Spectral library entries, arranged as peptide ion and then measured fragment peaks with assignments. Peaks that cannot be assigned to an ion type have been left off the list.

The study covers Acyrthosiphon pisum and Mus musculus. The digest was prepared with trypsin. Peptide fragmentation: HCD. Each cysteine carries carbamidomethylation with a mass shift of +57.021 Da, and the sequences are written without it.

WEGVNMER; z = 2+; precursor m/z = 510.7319
159.092;7685 = imm W
175.119;3012 = y1
271.140;805 = int(GVN)
287.135;563 = y2-NH3
288.134;743 = a2
435.202;583 = y3
532.218;1098 = y4-NH3
549.245;1894 = y4
648.313;1052 = y5
705.334;9999 = y6
816.367;1954 = y7-H2O
834.377;6869 = y7
Match confidence: confident

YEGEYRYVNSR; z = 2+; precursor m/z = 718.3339
112.087;856 = imm R-NH3
136.076;9999 = imm Y
158.092;805 = y1-NH3
175.119;2272 = y1
245.124;553 = y2-NH3
262.151;526 = y2
265.118;3897 = a2
293.113;1894 = b2
350.135;973 = b3
359.167;598 = y3-NH3
376.194;757 = y3
475.262;989 = y4
479.249;3438 = y7^2+
572.281;4515 = y9^2+
638.326;2737 = y5
709.328;1348 = p-H2O^2+
709.823;1556 = p-NH3^2+
777.400;1549 = y6-NH3
798.341;745 = b6
940.463;2436 = y7-NH3
1032.479;708 = a8
1060.473;525 = b8
1069.507;683 = y8-NH3
1126.528;5035 = y9-NH3
1174.517;864 = b9
1255.571;2065 = y10-NH3
Match confidence: confident

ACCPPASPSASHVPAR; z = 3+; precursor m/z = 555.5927
110.071;8857 = imm H
133.043;7095 = imm C(cam)
175.119;9999 = y1
232.075;4741 = b2
343.209;4239 = y3
461.249;2895 = y9^2+
588.810;4139 = y12^2+
637.335;5261 = y13^2+
788.356;2625 = y15-H2O^2+
921.490;8554 = y9
1008.522;3444 = y10
1079.558;3446 = y11
1176.611;5746 = y12
Match confidence: confident